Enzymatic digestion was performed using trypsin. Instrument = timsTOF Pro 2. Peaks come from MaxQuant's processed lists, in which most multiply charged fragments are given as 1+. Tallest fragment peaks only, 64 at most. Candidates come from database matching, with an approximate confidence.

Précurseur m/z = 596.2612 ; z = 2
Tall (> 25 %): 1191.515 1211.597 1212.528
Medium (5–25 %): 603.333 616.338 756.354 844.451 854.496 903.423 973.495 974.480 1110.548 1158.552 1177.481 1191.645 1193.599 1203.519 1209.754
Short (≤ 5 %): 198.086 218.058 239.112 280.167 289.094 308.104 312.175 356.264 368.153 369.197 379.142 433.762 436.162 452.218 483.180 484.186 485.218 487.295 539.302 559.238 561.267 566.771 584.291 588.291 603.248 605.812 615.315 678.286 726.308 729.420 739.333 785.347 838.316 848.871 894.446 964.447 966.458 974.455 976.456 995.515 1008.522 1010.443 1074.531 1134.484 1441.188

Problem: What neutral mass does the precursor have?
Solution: That works out to 1190.508 Da: (m/z − 1.00728) × 2.

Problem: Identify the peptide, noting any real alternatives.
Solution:
1. GC[Carbamidomethyl]AFC[Carbamidomethyl]GGLGHR 99%

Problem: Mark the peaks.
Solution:
| m/z | ion |
|---|---|
| 218.058 | b2 |
| 289.094 | b3 |
| 312.175 | y2 |
| 369.197 | y3 |
| 436.162 | b4 |
| 452.218 | y8(2+) |
| 539.302 | y5 |
| 559.238 | y10-NH3(2+) |
| 739.333 | y7-NH3 |
| 756.354 | y7 |
| 903.423 | y8 |
| 974.455 | y9 |
| 1134.484 | y10 |
| 1191.515 | parent |

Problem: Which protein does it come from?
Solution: Probable ATP-dependent RNA helicase DDX41 (Ddx41, Q91VN6), residues 581 to 591.

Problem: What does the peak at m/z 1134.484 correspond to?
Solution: What appears at m/z 1134.484 is y10, namely the last 10 residues (CAFCGGLGHR), charge 1+.

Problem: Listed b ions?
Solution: b2, b3 and b4.